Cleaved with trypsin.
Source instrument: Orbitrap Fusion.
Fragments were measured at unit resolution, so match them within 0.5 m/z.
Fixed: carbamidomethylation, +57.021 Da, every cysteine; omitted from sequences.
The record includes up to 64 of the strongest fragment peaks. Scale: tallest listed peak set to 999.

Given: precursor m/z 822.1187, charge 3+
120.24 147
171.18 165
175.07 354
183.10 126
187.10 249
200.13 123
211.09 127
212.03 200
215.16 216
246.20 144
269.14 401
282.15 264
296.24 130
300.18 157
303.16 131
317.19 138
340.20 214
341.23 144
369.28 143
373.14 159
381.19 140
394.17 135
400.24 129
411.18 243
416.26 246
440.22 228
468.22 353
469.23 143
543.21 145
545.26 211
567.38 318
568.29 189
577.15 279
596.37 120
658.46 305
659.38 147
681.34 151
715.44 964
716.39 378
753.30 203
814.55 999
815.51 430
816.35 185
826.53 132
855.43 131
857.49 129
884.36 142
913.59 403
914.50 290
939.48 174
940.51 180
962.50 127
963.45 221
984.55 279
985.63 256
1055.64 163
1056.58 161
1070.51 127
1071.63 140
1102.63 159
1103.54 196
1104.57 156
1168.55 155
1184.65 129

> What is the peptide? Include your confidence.
VSPLAVQMIMPNGAAAVVGLELGAR, probability 98%

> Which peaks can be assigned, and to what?
* 814.55 = y8
* 715.44 = y7
* 815.51 = y8 13C
* 913.59 = y9
* 716.39 = y7 13C
* 175.07 = y1
* 468.22 = b5
* 567.38 = b6
* 658.46 = y6
* 914.50 = y9 13C
* 984.55 = y10
* 187.10 = b2
* 416.26 = y4
* 545.26 = y5
* 939.48 = b9
* 1055.64 = y11
* 659.38 = y6 13C
* 246.20 = y2
* 469.23 = b5 13C
* 369.28 = a4
* 826.53 = b8
* 303.16 = y3
* 1070.51 = b10

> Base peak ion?
For m/z 814.55, the assignment is y8: the last 8 residues (VGLELGAR), charge 1+.